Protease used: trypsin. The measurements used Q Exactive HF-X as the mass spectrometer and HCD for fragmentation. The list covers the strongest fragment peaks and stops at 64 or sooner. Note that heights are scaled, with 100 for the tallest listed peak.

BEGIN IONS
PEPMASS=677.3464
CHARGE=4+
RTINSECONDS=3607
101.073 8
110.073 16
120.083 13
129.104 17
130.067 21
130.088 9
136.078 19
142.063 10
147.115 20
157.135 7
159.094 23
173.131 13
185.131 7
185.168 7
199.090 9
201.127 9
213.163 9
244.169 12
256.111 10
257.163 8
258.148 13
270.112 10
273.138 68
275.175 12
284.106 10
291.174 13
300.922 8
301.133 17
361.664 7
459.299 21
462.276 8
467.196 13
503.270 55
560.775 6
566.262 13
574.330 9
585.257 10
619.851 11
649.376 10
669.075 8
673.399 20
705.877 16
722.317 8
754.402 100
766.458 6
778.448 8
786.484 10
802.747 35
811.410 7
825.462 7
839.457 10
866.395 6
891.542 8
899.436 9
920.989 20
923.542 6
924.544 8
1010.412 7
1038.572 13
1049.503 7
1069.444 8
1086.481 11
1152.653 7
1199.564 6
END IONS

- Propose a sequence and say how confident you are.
  NWDVDHVYGLPGDSIDHIVDALQK (99%)

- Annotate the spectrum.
  immonium Q 101.073
immonium H 110.073
y(1)-H2O 129.104
y(1)-NH3 130.088
immonium Y 136.078
y(1) 147.115
int(AL-CO) 157.135
immonium W 159.094
int(SI-CO) 173.131
int(AL) 185.131
int(IV-CO) 185.168
int(SI) 201.127
int(IV) 213.163
y(2)-H2O 257.163
y(2)-NH3 258.148
int(PGD) 270.112
a(2) 273.138
y(2) 275.175
b(2)-NH3 284.106
b(2) 301.133
y(4) 459.299
y(8)(2+) 462.276
int(DVDH) 467.196
y(14)(3+) 503.270
y(5) 574.330
int(PGDSID) 585.257
y(11)(2+) 619.851
y(6) 673.399
y(13)(2+) 705.877
y(14)(2+) 754.402
y(7) 786.484
y(22)(3+) 802.747
y(16)(2+) 839.457
b(7) 866.395
y(17)(2+) 920.989
y(8) 923.542
y(9) 1038.572
b(9)-NH3 1069.444
b(9) 1086.481
b(10) 1199.564

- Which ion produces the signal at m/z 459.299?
  m/z 459.299 is assigned as y(4), that is, the last 4 residues (ALQK), charge 1+.

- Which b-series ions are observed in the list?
  b2, b7, b9 and b10.

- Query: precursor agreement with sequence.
  Expected m/z 677.3344; deviation +17.7 ppm.

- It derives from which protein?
  Putative pyruvate oxidase, thiamin-dependent, FAD-binding (BTBSAS_160025, A0A2X0Q197, Brochothrix thermosphacta), residues 16 to 39 (not unique: other genes encoding it, 1).